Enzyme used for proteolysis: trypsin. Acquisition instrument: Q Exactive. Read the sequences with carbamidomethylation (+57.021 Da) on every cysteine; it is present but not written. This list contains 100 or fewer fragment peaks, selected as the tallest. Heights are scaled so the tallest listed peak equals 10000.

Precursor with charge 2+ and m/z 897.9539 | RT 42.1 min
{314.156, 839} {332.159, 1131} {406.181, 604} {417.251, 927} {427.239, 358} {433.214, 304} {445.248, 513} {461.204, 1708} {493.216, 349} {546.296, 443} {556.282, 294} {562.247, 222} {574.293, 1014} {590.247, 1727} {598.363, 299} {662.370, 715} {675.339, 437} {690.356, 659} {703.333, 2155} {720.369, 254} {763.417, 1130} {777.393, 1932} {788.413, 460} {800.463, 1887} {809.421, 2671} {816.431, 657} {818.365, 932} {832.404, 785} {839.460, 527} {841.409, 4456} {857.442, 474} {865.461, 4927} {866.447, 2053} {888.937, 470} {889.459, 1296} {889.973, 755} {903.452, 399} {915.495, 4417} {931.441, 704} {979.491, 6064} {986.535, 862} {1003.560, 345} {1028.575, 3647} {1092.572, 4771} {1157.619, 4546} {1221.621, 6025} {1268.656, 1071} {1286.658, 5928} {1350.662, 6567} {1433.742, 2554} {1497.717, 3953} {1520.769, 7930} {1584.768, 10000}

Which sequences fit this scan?
LPSFEELDTTNM[Oxidation]LLR (0.99)

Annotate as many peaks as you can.
| m/z | ion |
|---|---|
| 332.159 | int(PSF) |
| 417.251 | a4 |
| 427.239 | b4-H2O |
| 445.248 | b4 |
| 461.204 | int(PSFE) |
| 546.296 | a5 |
| 556.282 | b5-H2O |
| 574.293 | b5 |
| 590.247 | int(PSFEE) |
| 662.370 | y5 |
| 675.339 | a6 |
| 703.333 | b6 |
| 763.417 | y6 |
| 800.463 | y7-CH4SO |
| 832.404 | y14-H2O++ |
| 841.409 | y14++ |
| 888.937 | parent-H2O++ |
| 903.452 | a8 |
| 915.495 | y8-CH4SO |
| 931.441 | b8 |
| 979.491 | y8 |
| 1028.575 | y9-CH4SO |
| 1092.572 | y9 |
| 1157.619 | y10-CH4SO |
| 1221.621 | y10 |
| 1286.658 | y11-CH4SO |
| 1350.662 | y11 |
| 1433.742 | y12-CH4SO |
| 1497.717 | y12 |
| 1520.769 | y13-CH4SO |
| 1584.768 | y13 |